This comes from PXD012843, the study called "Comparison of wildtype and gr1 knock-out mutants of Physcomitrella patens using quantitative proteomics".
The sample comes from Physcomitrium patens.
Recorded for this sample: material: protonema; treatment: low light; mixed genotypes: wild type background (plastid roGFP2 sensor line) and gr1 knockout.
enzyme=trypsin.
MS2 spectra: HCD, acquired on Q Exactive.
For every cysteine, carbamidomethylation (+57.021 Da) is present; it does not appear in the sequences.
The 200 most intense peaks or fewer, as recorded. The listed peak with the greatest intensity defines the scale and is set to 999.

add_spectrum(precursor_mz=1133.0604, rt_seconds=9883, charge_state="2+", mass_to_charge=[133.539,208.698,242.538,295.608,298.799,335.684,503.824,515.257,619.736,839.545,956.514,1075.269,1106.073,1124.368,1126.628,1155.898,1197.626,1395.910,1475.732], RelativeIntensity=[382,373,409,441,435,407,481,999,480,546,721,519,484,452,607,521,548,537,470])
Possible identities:
1) FEEVDGIDYAAVTVQLPGGER	weak, 60%
Measured neutral mass: 2264.106 Da
Annotation: 515.26 -> y5, 956.51 -> y9, 1126.63 -> y11, 1475.73 -> y14